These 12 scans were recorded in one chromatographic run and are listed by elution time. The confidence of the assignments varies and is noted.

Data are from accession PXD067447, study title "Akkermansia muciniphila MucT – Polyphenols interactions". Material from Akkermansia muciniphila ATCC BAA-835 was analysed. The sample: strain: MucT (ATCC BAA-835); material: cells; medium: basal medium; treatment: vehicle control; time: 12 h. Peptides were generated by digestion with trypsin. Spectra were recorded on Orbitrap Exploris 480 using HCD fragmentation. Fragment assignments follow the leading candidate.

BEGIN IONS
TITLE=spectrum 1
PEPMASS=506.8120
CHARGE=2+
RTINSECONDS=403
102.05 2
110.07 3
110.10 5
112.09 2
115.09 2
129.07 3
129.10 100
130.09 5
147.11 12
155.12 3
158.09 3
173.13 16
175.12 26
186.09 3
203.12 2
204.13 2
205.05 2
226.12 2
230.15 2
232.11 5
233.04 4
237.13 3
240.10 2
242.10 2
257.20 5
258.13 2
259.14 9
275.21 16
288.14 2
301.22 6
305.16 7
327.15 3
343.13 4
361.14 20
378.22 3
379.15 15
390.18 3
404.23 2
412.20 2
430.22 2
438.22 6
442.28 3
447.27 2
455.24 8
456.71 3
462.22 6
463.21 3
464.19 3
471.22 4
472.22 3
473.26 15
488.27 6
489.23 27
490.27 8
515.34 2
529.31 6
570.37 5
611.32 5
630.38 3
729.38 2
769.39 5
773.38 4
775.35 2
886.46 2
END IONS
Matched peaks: none
Possible identities: unassigned

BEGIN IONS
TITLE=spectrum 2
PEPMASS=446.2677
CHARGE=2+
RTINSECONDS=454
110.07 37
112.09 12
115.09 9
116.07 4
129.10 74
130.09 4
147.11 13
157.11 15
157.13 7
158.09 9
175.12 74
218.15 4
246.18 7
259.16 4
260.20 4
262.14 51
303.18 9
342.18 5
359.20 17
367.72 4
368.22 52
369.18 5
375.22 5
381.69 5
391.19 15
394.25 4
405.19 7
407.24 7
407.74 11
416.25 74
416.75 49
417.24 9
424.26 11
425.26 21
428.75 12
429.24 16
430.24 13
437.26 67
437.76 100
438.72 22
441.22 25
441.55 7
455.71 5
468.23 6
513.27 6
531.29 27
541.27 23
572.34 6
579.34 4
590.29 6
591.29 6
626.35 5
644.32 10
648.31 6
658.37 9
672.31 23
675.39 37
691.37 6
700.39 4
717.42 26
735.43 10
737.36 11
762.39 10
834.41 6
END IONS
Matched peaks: none
Possible identities: no reliable match
A peptide near this m/z would explain some peaks: TGRPEMHTAPSR (3+, m/z 447.22): 175.12 -> y1, 359.20 -> y3, 430.24 -> y4, 531.29 -> y5, 541.27 -> b5, 672.31 -> b6

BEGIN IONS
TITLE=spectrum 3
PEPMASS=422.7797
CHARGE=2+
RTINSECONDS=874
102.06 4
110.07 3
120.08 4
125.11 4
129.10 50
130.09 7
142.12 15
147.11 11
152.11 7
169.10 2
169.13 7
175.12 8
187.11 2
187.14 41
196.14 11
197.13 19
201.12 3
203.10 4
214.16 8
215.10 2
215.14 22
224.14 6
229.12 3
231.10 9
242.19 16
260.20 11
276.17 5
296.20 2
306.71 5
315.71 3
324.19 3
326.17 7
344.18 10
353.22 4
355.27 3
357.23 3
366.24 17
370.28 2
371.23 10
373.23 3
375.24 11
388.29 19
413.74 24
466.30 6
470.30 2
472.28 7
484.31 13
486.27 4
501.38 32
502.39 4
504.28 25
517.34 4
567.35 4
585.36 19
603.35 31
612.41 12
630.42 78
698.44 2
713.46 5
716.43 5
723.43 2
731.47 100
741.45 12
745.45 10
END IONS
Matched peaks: 147.11 -> y1 +K, 260.20 -> y2 +I, 388.29 -> y3 +K, 501.38 -> y4 +I, 630.42 -> y5 +E, 315.71 -> y5²⁺, 731.47 -> y6 +T, 366.24 -> y6²⁺, 215.14 -> b2 +LT, 344.18 -> b3 +E, 585.36 -> b5 +IK, 129.10 -> y1-H2O, 130.09 -> y1-NH3, 242.19 -> y2-H2O, 370.28 -> y3-H2O, 612.41 -> y5-H2O, 306.71 -> y5-H2O²⁺, 713.46 -> y6-H2O, 357.23 -> y6-H2O²⁺, 197.13 -> b2-H2O, 326.17 -> b3-H2O, 567.35 -> b5-H2O, 187.14 -> a2, 203.10 -> int. TE-CO, 231.10 -> int. TE, 353.22 -> int. EIK-H2O, 355.27 -> int. IKI, 371.23 -> int. EIK, 472.28 -> int. TEIK, 484.31 -> int. EIKI, 102.06 -> immonium E
Possible identities:
- LTEIKIK	95%
Mods: none
Mass error: +2.2 ppm
Protein: DNA topoisomerase (ATP-hydrolyzing) (Amuc_0128, B2ULS8)
Protein positions: 390-396
Organism: Akkermansia muciniphila

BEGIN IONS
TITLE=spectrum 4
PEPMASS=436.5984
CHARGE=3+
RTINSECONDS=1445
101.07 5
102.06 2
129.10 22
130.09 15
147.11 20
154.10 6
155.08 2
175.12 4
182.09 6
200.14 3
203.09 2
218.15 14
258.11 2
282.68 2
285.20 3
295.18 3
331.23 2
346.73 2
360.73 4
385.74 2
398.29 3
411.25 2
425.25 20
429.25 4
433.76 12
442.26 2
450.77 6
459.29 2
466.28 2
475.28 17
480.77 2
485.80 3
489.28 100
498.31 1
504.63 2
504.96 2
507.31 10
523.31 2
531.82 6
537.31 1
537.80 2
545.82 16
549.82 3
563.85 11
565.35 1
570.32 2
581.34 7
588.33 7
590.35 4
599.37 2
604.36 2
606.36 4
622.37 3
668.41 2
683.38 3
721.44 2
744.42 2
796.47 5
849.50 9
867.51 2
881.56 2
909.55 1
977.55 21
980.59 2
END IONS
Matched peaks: none
Possible identities: no reliable match

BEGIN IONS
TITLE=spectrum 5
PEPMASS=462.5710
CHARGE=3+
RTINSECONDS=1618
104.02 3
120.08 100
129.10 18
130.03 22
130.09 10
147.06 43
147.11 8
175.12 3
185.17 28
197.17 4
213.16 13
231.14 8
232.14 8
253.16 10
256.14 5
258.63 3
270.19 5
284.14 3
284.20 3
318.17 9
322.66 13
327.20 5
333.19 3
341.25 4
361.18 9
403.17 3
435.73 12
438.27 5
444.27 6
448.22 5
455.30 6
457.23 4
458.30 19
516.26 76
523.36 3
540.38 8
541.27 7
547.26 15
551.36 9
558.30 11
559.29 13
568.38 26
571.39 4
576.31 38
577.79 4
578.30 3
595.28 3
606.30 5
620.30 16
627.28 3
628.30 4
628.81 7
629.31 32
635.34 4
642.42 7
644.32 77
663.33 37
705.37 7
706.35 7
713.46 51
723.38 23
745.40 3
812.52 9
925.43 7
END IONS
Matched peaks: none
Possible identities: unknown

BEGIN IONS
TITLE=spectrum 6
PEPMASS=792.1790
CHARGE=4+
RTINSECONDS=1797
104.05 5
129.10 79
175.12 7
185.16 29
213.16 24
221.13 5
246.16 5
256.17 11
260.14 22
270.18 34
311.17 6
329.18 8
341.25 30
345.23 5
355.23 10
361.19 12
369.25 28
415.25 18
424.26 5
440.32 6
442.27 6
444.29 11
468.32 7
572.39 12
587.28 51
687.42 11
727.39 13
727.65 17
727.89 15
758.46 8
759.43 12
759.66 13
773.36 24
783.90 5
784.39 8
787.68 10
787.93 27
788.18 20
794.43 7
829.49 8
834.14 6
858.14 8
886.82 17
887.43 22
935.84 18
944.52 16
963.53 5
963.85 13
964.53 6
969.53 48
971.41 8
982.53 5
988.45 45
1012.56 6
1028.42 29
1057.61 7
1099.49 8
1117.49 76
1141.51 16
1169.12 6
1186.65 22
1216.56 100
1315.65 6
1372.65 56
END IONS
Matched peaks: none
Possible identities: no confident match
A peptide near this m/z would explain some peaks: IVGVVETNWPDEAR (2+, m/z 792.90): 175.12 -> y1, 213.16 -> b2, 246.16 -> y2, 270.18 -> b3, 369.25 -> b4, 468.32 -> b5, 587.28 -> y5, 773.36 -> y6, 988.45 -> y8, 1117.49 -> y9, 1216.56 -> y10, 1372.65 -> y12

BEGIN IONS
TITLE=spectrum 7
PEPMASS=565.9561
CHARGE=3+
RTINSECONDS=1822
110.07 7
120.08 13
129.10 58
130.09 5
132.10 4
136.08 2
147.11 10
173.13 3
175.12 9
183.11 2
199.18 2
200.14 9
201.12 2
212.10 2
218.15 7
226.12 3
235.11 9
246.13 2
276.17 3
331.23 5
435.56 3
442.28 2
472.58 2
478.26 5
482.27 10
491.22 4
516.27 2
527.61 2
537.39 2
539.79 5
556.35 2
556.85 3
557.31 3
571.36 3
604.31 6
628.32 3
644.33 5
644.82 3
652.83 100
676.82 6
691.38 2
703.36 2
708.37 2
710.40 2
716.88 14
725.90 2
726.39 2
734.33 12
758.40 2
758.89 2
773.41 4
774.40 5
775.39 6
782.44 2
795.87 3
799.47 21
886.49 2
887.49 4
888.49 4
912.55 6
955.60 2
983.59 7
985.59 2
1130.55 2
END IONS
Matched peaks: none
Possible identities: unknown

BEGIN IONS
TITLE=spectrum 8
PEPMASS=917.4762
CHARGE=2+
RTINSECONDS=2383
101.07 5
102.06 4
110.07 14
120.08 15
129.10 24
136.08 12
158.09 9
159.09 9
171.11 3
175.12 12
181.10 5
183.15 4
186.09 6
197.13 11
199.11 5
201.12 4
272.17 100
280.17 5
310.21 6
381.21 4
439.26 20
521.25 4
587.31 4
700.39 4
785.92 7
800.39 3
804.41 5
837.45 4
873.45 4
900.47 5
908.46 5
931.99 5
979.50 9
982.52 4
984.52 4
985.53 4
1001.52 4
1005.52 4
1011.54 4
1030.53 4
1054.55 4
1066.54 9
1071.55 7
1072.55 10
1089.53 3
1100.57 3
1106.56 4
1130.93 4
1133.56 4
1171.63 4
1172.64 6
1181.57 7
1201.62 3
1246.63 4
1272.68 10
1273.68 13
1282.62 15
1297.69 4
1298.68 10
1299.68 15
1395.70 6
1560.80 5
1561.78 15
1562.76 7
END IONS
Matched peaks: 175.12 -> y1 +R, 272.17 -> y2 +P, 1172.64 -> y10, 1562.76 -> b13, 158.09 -> y1-NH3, 908.46 -> precursor-H2O²⁺, 101.07 -> immonium Q, 102.06 -> immonium E, 136.08 -> immonium Y
Possible identities:
- VQYRDMLGNERSIPR	45%
- something unlisted	55%

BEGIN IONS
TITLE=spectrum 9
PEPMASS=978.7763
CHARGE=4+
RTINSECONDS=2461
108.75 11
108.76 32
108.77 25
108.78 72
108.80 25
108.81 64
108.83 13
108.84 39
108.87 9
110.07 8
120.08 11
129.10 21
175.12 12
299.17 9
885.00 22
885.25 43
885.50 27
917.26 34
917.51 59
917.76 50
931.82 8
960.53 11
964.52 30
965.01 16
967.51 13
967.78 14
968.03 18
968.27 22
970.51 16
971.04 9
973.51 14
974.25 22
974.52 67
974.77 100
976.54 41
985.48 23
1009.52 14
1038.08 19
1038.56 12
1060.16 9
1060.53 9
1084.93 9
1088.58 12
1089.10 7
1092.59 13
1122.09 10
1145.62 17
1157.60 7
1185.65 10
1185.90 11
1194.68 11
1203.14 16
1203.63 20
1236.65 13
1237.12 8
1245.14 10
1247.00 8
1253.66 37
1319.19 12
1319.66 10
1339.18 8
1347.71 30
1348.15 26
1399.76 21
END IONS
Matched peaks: none
Possible identities: no peptide assigned

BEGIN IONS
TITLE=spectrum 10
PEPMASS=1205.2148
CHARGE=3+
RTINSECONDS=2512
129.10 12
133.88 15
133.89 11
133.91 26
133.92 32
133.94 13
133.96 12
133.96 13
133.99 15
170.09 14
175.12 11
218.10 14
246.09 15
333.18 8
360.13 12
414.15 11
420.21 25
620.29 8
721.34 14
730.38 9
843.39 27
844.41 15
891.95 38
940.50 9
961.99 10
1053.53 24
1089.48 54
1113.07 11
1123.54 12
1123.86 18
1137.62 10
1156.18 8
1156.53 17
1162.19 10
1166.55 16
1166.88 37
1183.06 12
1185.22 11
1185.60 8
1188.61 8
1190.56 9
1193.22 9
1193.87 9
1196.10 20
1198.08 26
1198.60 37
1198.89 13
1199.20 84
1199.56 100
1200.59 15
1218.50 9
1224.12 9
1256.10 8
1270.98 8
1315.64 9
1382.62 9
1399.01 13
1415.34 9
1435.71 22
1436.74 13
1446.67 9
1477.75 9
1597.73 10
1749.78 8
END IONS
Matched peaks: none
Possible identities: unidentified

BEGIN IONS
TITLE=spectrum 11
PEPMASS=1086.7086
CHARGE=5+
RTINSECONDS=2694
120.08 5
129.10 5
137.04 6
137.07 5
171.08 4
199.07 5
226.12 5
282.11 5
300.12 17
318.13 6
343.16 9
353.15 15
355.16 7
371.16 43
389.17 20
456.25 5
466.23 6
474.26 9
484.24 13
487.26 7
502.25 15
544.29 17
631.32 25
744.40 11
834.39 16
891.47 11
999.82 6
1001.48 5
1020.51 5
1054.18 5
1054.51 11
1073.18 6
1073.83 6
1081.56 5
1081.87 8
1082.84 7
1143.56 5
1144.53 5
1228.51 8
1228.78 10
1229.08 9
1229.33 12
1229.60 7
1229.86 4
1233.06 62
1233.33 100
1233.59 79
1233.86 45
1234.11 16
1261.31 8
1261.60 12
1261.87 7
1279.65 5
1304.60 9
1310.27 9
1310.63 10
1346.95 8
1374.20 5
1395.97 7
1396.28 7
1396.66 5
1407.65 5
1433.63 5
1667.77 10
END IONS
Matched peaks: none
Possible identities: unidentified

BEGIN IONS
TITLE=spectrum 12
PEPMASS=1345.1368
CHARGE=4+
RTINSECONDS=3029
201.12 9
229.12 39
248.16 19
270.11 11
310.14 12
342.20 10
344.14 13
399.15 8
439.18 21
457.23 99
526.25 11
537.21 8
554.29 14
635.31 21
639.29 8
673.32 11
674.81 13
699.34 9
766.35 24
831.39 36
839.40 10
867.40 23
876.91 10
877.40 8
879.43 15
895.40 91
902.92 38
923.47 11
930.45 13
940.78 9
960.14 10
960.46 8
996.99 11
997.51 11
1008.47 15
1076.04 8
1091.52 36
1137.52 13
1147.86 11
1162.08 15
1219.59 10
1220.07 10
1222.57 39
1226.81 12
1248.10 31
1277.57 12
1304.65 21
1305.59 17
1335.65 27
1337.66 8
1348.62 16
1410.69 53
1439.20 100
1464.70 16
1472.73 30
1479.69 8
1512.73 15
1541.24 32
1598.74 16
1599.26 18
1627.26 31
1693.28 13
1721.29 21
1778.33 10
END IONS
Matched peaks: none
Possible identities: no reliable match